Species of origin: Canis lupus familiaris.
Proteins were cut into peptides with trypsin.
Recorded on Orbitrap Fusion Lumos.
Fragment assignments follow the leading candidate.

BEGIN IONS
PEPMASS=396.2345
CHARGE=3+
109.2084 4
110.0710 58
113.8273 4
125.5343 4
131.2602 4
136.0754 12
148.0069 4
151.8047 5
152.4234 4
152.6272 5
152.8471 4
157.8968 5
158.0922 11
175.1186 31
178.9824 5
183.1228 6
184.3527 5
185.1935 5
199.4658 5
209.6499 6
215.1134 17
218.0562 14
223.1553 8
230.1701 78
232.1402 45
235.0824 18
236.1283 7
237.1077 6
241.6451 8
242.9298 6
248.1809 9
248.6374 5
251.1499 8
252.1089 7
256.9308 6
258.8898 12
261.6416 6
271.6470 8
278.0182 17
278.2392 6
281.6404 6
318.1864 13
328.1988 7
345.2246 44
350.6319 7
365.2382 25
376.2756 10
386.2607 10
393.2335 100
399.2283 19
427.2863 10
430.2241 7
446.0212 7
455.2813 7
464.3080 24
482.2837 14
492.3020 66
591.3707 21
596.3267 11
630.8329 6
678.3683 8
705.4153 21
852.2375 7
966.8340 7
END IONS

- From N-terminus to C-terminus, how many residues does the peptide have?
  8 residues.

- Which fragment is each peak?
  175.1186 (y1 +R), 232.1402 (y2 +G), 345.2246 (y3 +L), 482.2837 (y4 +H), 241.6451 (y4²⁺), 596.3267 (y5 +N), 393.2335 (b1 +[TMT6plex]-Y), 492.3020 (b2 +V), 591.3707 (b3 +V), 705.4153 (b4 +N), 158.0922 (y1-NH3), 215.1134 (y2-NH3), 328.1988 (y3-NH3), 678.3683 (y6-NH3), 365.2382 (a1), 464.3080 (a2), 223.1553 (int. HL-CO), 251.1499 (int. HL), 252.1089 (int. NH), 110.0710 (immonium H), 136.0754 (immonium Y), 230.1701 (tag ion)

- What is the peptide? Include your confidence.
  [TMT6plex]-YVVNHLGR
How sure: near certain, 99%
Could also be: nothing close